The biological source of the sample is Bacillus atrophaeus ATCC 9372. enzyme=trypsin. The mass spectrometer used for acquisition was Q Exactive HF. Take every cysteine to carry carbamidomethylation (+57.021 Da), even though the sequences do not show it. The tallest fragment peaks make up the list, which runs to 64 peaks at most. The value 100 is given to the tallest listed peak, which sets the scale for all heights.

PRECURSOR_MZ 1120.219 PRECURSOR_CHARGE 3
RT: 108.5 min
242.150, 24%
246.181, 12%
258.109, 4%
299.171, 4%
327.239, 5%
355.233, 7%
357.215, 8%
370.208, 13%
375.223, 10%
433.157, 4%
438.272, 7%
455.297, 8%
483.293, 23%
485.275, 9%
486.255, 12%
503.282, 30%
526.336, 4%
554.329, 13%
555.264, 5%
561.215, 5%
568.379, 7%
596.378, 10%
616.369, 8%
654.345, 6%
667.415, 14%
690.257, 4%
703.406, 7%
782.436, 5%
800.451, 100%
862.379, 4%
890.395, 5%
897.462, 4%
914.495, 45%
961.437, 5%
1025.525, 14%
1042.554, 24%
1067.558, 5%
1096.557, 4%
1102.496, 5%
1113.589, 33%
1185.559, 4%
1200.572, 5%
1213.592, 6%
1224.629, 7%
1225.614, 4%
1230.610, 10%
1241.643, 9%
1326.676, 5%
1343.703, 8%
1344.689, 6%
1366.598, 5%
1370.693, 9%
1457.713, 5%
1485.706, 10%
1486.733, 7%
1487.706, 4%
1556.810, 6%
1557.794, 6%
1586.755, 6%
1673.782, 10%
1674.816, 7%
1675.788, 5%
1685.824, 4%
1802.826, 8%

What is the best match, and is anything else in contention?
GALIGALAGNNDYINVESTDEQAQNPSIQEVK (99%)

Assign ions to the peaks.
242.150 b3 | 246.181 y2 | 258.109 int(EQ) | 327.239 a4 | 355.233 b4 | 357.215 y3-H2O | 375.223 y3 | 433.157 int(ESTD) | 455.297 a6 | 483.293 b6 | 485.275 y4-H2O | 486.255 y4-NH3 | 503.282 y4 | 568.379 a7 | 596.378 b7 | 616.369 y5 | 654.345 int(PSIQEV) | 667.415 b8 | 703.406 y6 | 782.436 y7-H2O | 800.451 y7 | 897.462 y8-NH3 | 914.495 y8 | 1025.525 y9-NH3 | 1042.554 y9 | 1067.558 b12 | 1096.557 y10-NH3 | 1113.589 y10 | 1213.592 b13-NH3 | 1224.629 y11-NH3 | 1230.610 b13 | 1241.643 y11 | 1326.676 b14-NH3 | 1343.703 b14 | 1370.693 y12 | 1457.713 b15 | 1485.706 y13 | 1556.810 b16 | 1586.755 y14 | 1673.782 y15 | 1685.824 b17 | 1802.826 y16

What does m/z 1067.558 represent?
At m/z 1067.558 the ion is b12, which denotes the first 12 residues (GALIGALAGNND), charge 1+.

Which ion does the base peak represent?
m/z 800.451, ion y7, the last 7 residues (PSIQEVK), charge 1+.